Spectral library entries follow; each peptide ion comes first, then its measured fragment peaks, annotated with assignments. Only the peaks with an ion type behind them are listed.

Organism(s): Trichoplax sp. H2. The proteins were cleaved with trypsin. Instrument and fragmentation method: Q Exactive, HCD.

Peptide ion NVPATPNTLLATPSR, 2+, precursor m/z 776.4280
141.1020 35 int. PA-CO
169.0969 72 int. PA
173.0918 6 int. AT
175.1187 17 y(1)
186.1234 100 a(2)
212.1030 5 int. PN
214.1179 27 b(2)
216.0976 11 int. NT
252.1338 10 int. PAT-H2O
270.1445 75 int. PAT
313.1498 4 int. TPN
359.2031 23 y(3)
460.2502 7 y(4)
531.2904 23 y(5)
535.3021 17 y(10)^2+
576.8203 18 y(11)-H2O^2+
585.8268 24 y(11)^2+
644.3715 18 y(6)
660.8654 35 y(13)-H2O^2+
669.8719 72 y(13)^2+
757.4534 10 y(7)
858.4979 5 y(8)
1069.5995 92 y(10)
1241.6848 7 y(12)
1338.7341 57 y(13)
Estimated confidence: 0.99

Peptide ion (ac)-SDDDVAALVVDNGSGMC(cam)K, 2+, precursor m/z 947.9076
307.1450 30 y(2)
475.1307 81 b(4)
495.2070 19 y(4)
574.1954 61 b(5)
645.2355 100 b(6)
716.2736 68 b(7)
753.3057 21 y(7)
829.3579 19 b(8)
868.3267 26 y(8)
967.4000 77 y(9)
1066.4624 32 y(10)
1179.5494 66 y(11)
1250.5891 21 y(12)
Estimated confidence: 0.99

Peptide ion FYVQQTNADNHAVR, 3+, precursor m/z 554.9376
84.0447 25 imm. Q-NH3
87.0558 3 imm. N
101.0712 23 imm. Q
110.0715 15 imm. H
120.0808 100 imm. F
136.0756 88 imm. Y
175.1189 27 y(1)
186.0881 3 int. NA
200.1399 4 int. VQ-CO
216.0961 3 int. TN
228.1337 15 int. VQ
233.1302 3 y(4)-NH3^2+
257.1231 3 int. QQ
274.1881 4 y(2)
283.1435 78 a(2)
290.1535 4 y(5)-NH3^2+
298.6669 4 y(5)^2+
311.1386 30 b(2)
345.2238 4 y(3)
448.7194 5 y(8)^2+
482.2775 4 y(4)
563.2761 3 y(10)^2+
596.3247 9 y(5)
618.2925 14 y(11)-H2O^2+
711.3477 11 y(6)
782.3819 4 y(7)
896.4241 5 y(8)
997.4766 5 y(9)
Estimated confidence: 0.99

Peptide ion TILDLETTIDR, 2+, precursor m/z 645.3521
102.0551 7 imm. E
175.1184 19 y(1)
187.1437 100 a(2)
197.1270 3 b(2)-H2O
201.1225 14 int. LD-CO
215.1386 47 b(2)
227.1752 5 int. IL
229.1182 5 int. LD
243.1334 5 int. LE
342.2002 3 int. ILD
734.3629 6 y(6)
786.4389 4 b(7)
847.4464 14 y(7)
962.4742 15 y(8)
1075.5696 25 y(9)
Estimated confidence: 0.99

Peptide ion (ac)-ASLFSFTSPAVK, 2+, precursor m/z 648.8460
120.0809 100 imm. F
129.1023 52 y(1)-H2O
130.0860 18 y(1)-NH3
147.1126 31 y(1)
173.0914 19 a(2)
183.0764 18 b(2)-H2O
201.0865 30 b(2)
268.1653 30 int. PAV
286.1759 22 a(3)
296.1599 76 b(3)-H2O
314.1714 70 b(3)
414.2711 54 y(4)
501.2997 21 y(5)
602.3491 17 y(6)
749.4109 8 y(7)
836.4485 67 y(8)
983.5190 40 y(9)
Estimated confidence: 0.98